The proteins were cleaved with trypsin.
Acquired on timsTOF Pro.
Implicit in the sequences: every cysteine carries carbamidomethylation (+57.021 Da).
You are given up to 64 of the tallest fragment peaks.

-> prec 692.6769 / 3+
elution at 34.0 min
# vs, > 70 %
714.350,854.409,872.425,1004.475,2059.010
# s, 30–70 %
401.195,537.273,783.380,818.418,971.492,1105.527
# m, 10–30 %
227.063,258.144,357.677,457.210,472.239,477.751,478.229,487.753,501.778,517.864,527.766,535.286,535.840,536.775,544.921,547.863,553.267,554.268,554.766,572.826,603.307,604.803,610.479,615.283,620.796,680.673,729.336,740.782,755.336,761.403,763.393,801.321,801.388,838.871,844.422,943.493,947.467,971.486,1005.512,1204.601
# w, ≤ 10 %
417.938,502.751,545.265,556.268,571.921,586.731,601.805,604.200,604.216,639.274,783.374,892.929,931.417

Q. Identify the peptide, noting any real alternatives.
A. RNDASAVSAVTGEGCEALLR, 0.99

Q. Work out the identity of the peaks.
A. y6 at 761.403; y7 at 818.418; y8 at 947.467; y9 at 1004.475; y9^2 at 502.751; y10 at 1105.527; y10^2 at 553.267; y11 at 1204.601; b4 at 457.210; b6 at 615.283; b7 at 714.350; b7^2 at 357.677; b8 at 801.388; b8^2 at 401.195; b9 at 872.425; b10 at 971.492; b11^2 at 536.775; b8-18 at 783.374; b9-18 at 854.409; b11-18^2 at 527.766; b12-18^2 at 556.268; b13-18^2 at 620.796; b15-18^2 at 729.336; a9 at 844.422; a10 at 943.493; internal-SAV at 258.144

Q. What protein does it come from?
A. GTPase HflX (hflX, A0A0H3C7H6), residues 355 to 374.

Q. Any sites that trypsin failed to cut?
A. 1; cleavage was missed after R1.

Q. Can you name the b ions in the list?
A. b4, b6, b7, b8, b9, b10 and b11.